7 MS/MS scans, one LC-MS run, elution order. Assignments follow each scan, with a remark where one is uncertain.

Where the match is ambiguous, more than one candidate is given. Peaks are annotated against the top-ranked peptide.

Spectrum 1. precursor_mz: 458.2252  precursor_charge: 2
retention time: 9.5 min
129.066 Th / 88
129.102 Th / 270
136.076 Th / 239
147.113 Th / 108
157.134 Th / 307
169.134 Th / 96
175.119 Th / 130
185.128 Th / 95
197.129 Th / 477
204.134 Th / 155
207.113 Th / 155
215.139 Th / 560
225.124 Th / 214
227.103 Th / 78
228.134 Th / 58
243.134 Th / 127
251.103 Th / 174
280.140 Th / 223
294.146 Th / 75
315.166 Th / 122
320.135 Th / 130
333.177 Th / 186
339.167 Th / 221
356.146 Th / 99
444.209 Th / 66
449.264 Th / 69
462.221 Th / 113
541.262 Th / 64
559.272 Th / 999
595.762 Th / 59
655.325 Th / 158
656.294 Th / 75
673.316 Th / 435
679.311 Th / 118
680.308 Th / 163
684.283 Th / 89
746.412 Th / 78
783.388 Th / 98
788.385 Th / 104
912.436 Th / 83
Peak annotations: 129.102: y1-H2O | 147.113: y1 | 204.134: y2 | 215.139: a2 | 225.124: b2-H2O | 227.103: int(PE) | 228.134: int(LN) | 243.134: b2 | 280.140: y5++ | 315.166: y3-H2O | 333.177: y3 | 339.167: b3-H2O | 356.146: int(PEE) | 444.209: y4-H2O | 462.221: y4 | 541.262: y5-H2O | 559.272: y5 | 656.294: y6-NH3 | 673.316: y6
Likeliest peptide: ELNPEEGK - near certain

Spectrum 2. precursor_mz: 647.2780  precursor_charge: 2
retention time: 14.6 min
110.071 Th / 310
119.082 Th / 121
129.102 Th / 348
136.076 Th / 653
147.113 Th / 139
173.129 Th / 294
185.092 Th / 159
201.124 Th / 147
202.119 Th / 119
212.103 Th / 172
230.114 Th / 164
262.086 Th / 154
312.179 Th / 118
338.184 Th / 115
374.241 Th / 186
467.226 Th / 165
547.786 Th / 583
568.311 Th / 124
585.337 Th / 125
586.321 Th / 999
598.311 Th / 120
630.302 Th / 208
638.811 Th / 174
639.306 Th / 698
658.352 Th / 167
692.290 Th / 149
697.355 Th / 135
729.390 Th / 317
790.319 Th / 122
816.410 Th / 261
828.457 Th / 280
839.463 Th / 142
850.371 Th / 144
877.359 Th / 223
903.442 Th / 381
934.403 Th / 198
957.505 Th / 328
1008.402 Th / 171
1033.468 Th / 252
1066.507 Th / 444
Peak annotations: 110.071: H immonium | 136.076: Y immonium | 173.129: a2 | 201.124: b2 | 312.179: y2
Likeliest peptide: SIEYC[Carbamidomethyl]DVDHR - toss-up

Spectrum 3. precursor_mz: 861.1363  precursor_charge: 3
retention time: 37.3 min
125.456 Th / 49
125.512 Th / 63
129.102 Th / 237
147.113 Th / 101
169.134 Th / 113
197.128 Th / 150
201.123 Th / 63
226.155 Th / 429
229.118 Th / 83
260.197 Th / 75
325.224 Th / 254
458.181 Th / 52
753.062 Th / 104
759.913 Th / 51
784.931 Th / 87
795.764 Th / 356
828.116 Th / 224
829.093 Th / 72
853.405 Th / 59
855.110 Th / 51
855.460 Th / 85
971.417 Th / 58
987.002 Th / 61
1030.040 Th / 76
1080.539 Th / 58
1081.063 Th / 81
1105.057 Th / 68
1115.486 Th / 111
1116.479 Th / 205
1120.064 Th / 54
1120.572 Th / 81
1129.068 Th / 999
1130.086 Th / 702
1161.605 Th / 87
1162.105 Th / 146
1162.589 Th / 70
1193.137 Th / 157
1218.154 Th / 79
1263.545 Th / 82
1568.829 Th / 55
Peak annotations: 129.102: y1-H2O | 147.113: y1 | 169.134: a2 | 197.128: b2 | 201.123: int(SI) | 226.155: int(PK) | 260.197: y2 | 325.224: b3 | 753.062: y22+++ | 784.931: y15++ | 795.764: y23+++ | 828.116: y24+++ | 855.460: precursor-NH3+++ | 1030.040: y20++ | 1105.057: b22++ | 1120.572: y22-NH3++ | 1161.605: b23++ | 1162.105: b23++ iso1 | 1193.137: y23++ | 1218.154: b24++
Likeliest peptide: VPKPTSSSTQPEGSVLRPESGSILK - very likely

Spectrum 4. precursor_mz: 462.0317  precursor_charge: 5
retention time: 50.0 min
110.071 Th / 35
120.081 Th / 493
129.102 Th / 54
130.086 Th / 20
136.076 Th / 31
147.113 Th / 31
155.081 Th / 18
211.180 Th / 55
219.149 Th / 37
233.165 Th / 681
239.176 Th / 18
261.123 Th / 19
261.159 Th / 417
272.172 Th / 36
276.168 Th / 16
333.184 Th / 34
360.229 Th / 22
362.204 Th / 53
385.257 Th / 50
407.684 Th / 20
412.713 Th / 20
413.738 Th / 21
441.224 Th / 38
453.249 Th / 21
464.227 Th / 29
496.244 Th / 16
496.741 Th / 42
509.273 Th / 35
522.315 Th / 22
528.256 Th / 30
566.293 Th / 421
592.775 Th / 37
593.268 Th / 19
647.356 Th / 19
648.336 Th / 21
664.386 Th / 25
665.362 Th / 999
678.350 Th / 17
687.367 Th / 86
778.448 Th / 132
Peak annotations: 110.071: H immonium | 120.081: F immonium | 385.257: y3 | 407.684: b7++ | 412.713: y7++ | 441.224: y8++ | 464.227: b8++ | 496.741: y9-NH3++ | 522.315: y4 | 528.256: b9++ | 592.775: b10++ | 647.356: y6-NH3 | 664.386: y6
Likeliest peptide: SFHGTHFLQELQGC[Carbamidomethyl]AAHPLR - very likely

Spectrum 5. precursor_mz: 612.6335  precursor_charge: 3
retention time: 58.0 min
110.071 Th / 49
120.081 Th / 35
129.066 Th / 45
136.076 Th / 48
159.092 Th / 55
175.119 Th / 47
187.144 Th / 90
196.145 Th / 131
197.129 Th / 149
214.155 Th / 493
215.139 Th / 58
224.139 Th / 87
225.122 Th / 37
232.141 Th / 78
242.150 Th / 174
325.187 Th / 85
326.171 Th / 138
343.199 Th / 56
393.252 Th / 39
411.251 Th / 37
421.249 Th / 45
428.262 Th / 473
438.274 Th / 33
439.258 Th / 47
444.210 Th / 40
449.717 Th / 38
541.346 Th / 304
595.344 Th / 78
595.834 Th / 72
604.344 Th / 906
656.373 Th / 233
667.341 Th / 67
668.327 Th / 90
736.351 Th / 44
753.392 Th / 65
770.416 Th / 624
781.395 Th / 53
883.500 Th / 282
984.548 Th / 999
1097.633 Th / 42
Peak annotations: 159.092: W immonium | 736.351: y7
Likeliest peptide: SALQSINEWASQTTDGK - toss-up

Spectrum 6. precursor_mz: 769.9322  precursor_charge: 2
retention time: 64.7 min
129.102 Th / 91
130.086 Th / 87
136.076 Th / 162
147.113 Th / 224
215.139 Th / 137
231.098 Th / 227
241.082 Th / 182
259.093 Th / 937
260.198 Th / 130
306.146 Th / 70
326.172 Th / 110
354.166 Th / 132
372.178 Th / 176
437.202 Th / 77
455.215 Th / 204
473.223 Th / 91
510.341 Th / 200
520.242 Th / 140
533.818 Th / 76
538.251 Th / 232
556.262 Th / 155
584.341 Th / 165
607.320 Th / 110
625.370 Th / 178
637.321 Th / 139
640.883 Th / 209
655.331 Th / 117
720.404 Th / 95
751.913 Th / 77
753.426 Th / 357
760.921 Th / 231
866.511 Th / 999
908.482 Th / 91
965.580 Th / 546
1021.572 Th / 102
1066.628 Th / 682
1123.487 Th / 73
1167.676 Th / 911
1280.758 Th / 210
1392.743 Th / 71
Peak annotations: 129.102: y1-H2O | 130.086: y1-NH3 | 147.113: y1 | 215.139: int(IT) | 231.098: a2 | 241.082: b2-H2O | 259.093: b2 | 260.198: y2 | 354.166: b3-H2O | 372.178: b3 | 455.215: b4-H2O | 473.223: b4 | 510.341: y4 | 533.818: y9++ | 556.262: b5-H2O | 584.341: y10++ | 625.370: y5 | 640.883: y11++ | 655.331: b6-H2O | 753.426: y6 | 760.921: precursor-H2O++ | 866.511: y7 | 965.580: y8 | 1066.628: y9 | 1167.676: y10 | 1280.758: y11 | 1392.743: b12
Likeliest peptide: EEITTVLQDHLLK - very likely

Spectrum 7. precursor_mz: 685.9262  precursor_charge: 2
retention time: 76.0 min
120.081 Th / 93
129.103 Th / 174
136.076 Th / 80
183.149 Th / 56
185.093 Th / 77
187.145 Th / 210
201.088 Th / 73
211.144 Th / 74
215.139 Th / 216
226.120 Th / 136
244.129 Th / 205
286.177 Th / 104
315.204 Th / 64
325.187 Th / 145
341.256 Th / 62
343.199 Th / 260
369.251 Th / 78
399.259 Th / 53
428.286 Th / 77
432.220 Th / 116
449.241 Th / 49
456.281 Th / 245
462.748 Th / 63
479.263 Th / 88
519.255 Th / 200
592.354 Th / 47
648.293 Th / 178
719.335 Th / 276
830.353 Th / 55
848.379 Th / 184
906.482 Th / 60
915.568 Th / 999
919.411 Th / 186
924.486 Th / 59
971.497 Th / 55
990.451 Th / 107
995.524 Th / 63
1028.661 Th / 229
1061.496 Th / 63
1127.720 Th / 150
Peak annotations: 120.081: F immonium | 129.103: y1-H2O | 183.149: int(IP-CO) | 211.144: int(IP) | 226.120: b2-H2O | 244.129: b2 | 315.204: a3 | 325.187: b3-H2O | 341.256: int(KVI) | 343.199: b3 | 428.286: a4 | 456.281: b4 | 479.263: y4 | 592.354: y5 | 915.568: y8 | 1028.661: y9 | 1127.720: y10
Likeliest peptide: DKVIPLIIQGFK - very likely
Apparently also in the isolation window: TLAYLFSGAAAAAEAESGGGGGK, 3+, precursor 686.01. Ions: 215.139: b2 | 286.177: b3 | 432.220: y6 | 449.241: b4 | 519.255: y7 | 648.293: y8 | 719.335: y9 | 848.379: y10 | 919.411: y11 | 924.486: b9 | 990.451: y12 | 995.524: b10

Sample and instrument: The sample originates from Mus musculus. Experimental condition: material: primary myoblasts; genotype: floxed control (Tnf flox); time: 2 days differentiation; extract: nuclear protein fraction. Peptides were produced with trypsin as the protease. Instrument: Orbitrap Exploris 480 (fragmentation by HCD).